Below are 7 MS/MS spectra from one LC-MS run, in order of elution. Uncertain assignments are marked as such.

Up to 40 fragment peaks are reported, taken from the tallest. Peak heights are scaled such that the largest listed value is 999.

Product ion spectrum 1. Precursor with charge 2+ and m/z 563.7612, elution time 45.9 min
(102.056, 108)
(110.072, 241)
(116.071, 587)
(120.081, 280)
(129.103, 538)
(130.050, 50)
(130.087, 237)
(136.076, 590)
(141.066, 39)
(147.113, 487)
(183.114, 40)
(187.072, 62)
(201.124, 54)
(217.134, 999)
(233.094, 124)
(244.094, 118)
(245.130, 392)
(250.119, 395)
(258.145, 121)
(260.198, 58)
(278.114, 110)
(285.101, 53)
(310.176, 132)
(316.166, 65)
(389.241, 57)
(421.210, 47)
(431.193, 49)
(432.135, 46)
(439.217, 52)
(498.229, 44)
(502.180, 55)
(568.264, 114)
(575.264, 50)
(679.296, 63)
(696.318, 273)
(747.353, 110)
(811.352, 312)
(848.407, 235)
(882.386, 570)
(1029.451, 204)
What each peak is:
  147.11 y1
  310.18 y2
  439.22 y3
  568.26 y4
  696.32 y5
  811.35 y6
  882.39 y7
  1029.45 y8
  245.13 b2
  316.17 b3
  431.19 b4
  129.10 y1-H2O
  130.09 y1-NH3
  421.21 y3-H2O
  679.30 y5-NH3
  217.13 a2
  187.07 internal AN(deam)
  244.09 internal N(deam)Q
  502.18 internal N(deam)QEE
  102.06 imm E
  120.08 imm F
  136.08 imm Y
Interpretation: PFAN(deam)QEEYK
Chance of being right: 0.99
Mods: deamidation on N4; Monoisotopic mass: 1125.4979 Da; Matched intensity: 70%

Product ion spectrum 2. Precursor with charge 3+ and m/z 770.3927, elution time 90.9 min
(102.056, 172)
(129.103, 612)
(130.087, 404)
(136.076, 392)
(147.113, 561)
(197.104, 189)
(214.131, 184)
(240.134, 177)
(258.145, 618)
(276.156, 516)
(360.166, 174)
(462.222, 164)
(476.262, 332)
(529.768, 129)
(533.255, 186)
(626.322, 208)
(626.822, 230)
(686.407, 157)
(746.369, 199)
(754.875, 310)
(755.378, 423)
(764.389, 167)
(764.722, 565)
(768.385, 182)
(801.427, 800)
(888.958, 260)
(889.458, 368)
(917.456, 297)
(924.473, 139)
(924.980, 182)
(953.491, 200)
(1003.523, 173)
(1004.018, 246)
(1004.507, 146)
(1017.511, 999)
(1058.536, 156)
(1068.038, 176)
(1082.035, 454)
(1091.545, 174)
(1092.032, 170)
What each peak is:
  147.11 y1
  276.16 y2
  462.22 y4
  533.26 y5
  626.32 y11^2
  754.88 y13^2
  917.46 y16^2
  214.13 b2
  476.26 b4
  686.41 b6
  801.43 b7
  1058.54 b9
  529.77 b9^2
  768.39 b13^2
  888.96 b15^2
  924.47 b16^2
  1017.51 b18^2
  1082.04 b19^2
  129.10 y1-H2O
  130.09 y1-NH3
  258.15 y2-H2O
  197.10 b2-NH3
  360.17 b3-NH3
  764.39 precursor-H2O^3
  764.72 precursor-NH3^3
  102.06 imm E
  136.08 imm Y
  626.82 y11^2 iso1
  755.38 y13^2 iso1
  889.46 b15^2 iso1
  924.98 b16^2 iso1
Interpretation: GRYVPLDQEAYSRIQAGEEK
Chance of being right: 0.99
Mods: none; Monoisotopic mass: 2308.1448 Da; Matched intensity: 86%

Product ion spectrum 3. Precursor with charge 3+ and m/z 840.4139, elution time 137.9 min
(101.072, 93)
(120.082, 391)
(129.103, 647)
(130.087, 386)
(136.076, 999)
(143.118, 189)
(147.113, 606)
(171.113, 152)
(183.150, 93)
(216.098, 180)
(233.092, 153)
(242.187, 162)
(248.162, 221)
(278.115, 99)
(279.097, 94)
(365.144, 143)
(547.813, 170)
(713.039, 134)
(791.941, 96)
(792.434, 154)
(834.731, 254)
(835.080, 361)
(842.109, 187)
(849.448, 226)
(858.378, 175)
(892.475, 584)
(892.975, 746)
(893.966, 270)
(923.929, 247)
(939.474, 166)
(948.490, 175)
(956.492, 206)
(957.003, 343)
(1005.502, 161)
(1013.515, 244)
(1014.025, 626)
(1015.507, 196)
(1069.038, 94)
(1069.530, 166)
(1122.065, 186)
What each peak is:
  147.11 y1
  248.16 y2
  547.81 y9^2
  791.94 y13^2
  849.45 y14^2
  892.98 y15^2
  957.00 y16^2
  1014.03 y17^2
  278.12 b2
  365.14 b3
  129.10 y1-H2O
  130.09 y1-NH3
  948.49 y16-NH3^2
  1005.50 y17-NH3^2
  1069.04 y18-H2O^2
  1069.53 y18-NH3^2
  834.73 precursor-NH3^3
  216.10 internal SQ
  101.07 imm Q
  120.08 imm F
  136.08 imm Y
Interpretation: YNSQNQSN(deam)NQFVLYRITEATK
Chance of being right: 0.40
Close rivals: YNSQNQSNN(deam)QFVLYRITEATK, 0.30; YNSQNQSNNQ(deam)FVLYRITEATK, 0.15; YNSQN(deam)QSNNQFVLYRITEATK, 0.05

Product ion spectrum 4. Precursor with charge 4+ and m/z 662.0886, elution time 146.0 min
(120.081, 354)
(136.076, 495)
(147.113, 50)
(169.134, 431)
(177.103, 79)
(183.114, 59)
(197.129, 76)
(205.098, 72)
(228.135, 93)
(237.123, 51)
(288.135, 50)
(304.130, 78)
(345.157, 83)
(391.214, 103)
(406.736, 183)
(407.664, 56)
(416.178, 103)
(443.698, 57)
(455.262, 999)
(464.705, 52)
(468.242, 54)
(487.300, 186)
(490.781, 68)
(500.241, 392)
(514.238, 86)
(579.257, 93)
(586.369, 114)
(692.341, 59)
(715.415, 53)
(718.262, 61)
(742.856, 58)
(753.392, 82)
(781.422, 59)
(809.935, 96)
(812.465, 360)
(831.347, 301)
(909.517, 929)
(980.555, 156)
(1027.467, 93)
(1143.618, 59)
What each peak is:
  147.11 y1
  487.30 y4
  586.37 y5
  715.42 y6
  812.47 y7
  406.74 y7^2
  909.52 y8
  455.26 y8^2
  980.56 y9
  490.78 y9^2
  1143.62 y10
  753.39 y14^2
  809.94 y15^2
  228.14 b2
  831.35 b7
  416.18 b7^2
  464.71 b8^2
  1027.47 b9
  514.24 b9^2
  407.66 b7-NH3^2
  742.86 b14-H2O^2
  169.13 internal PV-CO
  177.10 internal GF-CO
  197.13 internal PV
  205.10 internal GF
  120.08 imm F
  136.08 imm Y
Interpretation: LNDGHFM(ox)PVLGFGTYAPPEVPRSK
Chance of being right: 0.99
Mods: oxidation on M7; Monoisotopic mass: 2644.3108 Da; Matched intensity: 83%

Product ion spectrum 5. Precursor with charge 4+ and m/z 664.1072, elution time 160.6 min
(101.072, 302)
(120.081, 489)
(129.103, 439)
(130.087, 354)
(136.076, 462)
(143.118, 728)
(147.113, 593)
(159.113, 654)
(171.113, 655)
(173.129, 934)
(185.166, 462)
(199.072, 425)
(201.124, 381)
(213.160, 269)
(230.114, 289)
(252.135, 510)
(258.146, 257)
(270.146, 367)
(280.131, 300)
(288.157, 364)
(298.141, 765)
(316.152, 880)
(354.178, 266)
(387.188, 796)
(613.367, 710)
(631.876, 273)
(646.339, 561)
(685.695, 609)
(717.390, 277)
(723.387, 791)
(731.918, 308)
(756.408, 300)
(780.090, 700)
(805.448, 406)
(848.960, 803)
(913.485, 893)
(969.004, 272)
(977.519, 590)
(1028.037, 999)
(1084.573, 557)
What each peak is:
  147.11 y1
  613.37 y5
  631.88 y11^2
  731.92 y13^2
  805.45 y14^2
  848.96 y15^2
  913.49 y16^2
  977.52 y17^2
  1028.04 y18^2
  685.70 y18^3
  1084.57 y19^2
  723.39 y19^3
  756.41 y20^3
  780.09 y21^3
  316.15 b3
  387.19 b4
  129.10 y1-H2O
  130.09 y1-NH3
  969.00 y17-NH3^2
  199.07 b2-H2O
  298.14 b3-H2O
  288.16 a3
  143.12 internal VA-CO
  171.11 internal VA
  185.17 internal VL-CO
  213.16 internal VL
  230.11 internal TQ
  258.15 internal SVA
  354.18 internal PQQ
  101.07 imm Q
  120.08 imm F
Interpretation: (ac)-SSVAVLTQESFAEHRSGLVPQQIK
Chance of being right: 0.99
Mods: acetylation on the N-terminus; Monoisotopic mass: 2652.3871 Da; Matched intensity: 79%

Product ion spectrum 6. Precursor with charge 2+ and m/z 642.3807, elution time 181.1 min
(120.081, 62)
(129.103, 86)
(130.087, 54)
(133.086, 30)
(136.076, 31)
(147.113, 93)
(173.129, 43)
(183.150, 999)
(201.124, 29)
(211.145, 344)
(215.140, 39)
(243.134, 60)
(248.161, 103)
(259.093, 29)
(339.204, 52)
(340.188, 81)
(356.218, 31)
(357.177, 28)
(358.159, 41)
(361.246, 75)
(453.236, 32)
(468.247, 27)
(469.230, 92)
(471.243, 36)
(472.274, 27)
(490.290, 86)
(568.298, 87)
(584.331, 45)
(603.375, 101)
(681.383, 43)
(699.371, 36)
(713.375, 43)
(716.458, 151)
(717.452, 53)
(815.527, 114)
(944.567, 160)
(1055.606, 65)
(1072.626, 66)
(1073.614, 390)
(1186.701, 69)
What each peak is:
  147.11 y1
  248.16 y2
  361.25 y3
  490.29 y4
  603.38 y5
  716.46 y6
  815.53 y7
  944.57 y8
  1073.61 y9
  1186.70 y10
  211.15 b2
  340.19 b3
  469.23 b4
  568.30 b5
  681.38 b6
  129.10 y1-H2O
  130.09 y1-NH3
  472.27 y4-H2O
  1055.61 y9-H2O
  183.15 a2
  215.14 internal LT
  243.13 internal IQ(deam)
  259.09 internal Q(deam)E
  356.22 internal IIE
  358.16 internal Q(deam)EV
  471.24 internal IQ(deam)EV
Interpretation: PIQ(deam)EVIIELTK
Chance of being right: 0.99
Mods: deamidation on Q3; Monoisotopic mass: 1282.7384 Da; Matched intensity: 86%

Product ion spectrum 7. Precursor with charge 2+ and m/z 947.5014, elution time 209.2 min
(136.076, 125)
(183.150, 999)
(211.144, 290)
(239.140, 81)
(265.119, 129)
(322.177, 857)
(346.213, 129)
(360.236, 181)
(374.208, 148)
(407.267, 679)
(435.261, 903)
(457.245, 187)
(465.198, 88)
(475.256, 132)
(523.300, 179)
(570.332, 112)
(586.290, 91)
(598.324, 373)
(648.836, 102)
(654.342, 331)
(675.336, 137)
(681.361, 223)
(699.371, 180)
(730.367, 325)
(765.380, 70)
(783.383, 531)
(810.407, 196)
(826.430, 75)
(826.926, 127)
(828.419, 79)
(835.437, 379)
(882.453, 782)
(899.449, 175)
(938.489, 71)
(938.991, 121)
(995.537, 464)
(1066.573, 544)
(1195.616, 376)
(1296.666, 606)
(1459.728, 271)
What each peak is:
  360.24 y3
  523.30 y4
  654.34 y5
  783.38 y6
  882.45 y7
  995.54 y8
  1066.57 y9
  1195.62 y10
  1296.67 y11
  648.84 y11^2
  1459.73 y12
  730.37 y12^2
  835.44 y14^2
  322.18 b3
  435.26 b4
  598.32 b5
  699.37 b6
  828.42 b7
  899.45 b8
  765.38 y6-H2O
  826.43 y14-H2O^2
  826.93 y14-NH3^2
  681.36 b6-H2O
  810.41 b7-H2O
  407.27 a4
  570.33 a5
  938.49 precursor-H2O^2
  183.15 internal LP-CO
  211.14 internal LP
  265.12 internal YT
  374.21 internal PIY
  465.20 internal YTEA
  475.26 internal PIYT
  675.34 internal PIYTEA
  136.08 imm Y
  938.99 precursor-H2O^2 iso1
Interpretation: (pyro)-QLPIYTEAIVEMYRGK
Chance of being right: 0.99
Mods: cyclisation to pyroglutamate on the N-terminus; Monoisotopic mass: 1892.9706 Da; Matched intensity: 96%

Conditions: Material from Homo sapiens was analysed. The sample: method: Q Exactive, LC-MS/MS. For digestion, trypsin was used. Precursor fragmentation: HCD.